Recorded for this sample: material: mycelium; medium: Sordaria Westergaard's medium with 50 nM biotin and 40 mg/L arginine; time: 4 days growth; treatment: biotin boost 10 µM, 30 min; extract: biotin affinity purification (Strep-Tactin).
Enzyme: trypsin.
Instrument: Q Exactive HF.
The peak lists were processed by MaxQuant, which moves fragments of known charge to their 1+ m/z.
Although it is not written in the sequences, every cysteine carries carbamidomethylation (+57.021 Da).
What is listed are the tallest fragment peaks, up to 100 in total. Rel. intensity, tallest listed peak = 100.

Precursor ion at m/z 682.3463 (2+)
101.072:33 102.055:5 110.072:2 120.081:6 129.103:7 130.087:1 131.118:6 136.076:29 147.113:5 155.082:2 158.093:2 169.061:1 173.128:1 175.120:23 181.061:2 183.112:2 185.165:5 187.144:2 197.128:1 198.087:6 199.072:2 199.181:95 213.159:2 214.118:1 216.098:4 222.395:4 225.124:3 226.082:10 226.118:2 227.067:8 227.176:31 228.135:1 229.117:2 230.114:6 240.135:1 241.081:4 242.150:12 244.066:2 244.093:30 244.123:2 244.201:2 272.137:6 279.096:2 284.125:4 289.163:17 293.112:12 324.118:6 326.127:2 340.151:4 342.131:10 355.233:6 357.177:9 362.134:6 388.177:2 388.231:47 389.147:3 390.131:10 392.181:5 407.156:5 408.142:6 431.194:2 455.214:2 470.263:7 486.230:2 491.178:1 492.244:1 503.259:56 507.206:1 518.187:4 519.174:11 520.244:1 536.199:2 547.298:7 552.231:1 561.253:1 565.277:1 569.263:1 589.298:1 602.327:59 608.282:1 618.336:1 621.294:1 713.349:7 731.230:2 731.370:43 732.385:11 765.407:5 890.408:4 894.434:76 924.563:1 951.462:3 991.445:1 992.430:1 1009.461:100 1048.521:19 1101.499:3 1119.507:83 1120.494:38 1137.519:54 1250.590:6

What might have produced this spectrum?
LLQDYEVDVNR
Estimated probability: 99%
Runners-up: none close

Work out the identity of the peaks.
1009.461 (y8); 199.181 (a2); 1119.507 (y9-18); 894.434 (y7); 602.327 (y5); 503.259 (y4); 1137.519 (y9); 388.231 (y3); 731.370 (y6); 1120.494 (y9-17); 101.072 (imm Q); 227.176 (b2); 244.093 (QD internal); 136.076 (imm Y); 175.120 (y1); 289.163 (y2); 293.112 (YE internal); 242.150 (LQ internal); 390.131 (DYE-18 internal); 357.177 (LQD internal); 470.263 (b4); 272.137 (y2-17); 355.233 (b3); 408.142 (DYE internal); 407.156 (QDY internal); 392.181 (YEV internal); 102.055 (imm E); 216.098 (QD-28 internal); 486.230 (y4-17); 158.093 (y1-17); 279.096 (DY internal); 536.199 (QDYE internal); 229.117 (EV internal); 520.244 (LQDY internal); 214.118 (VN internal); 569.263 (y9^2+); 507.206 (DYEV internal); 992.430 (y8-17); 991.445 (y8-18)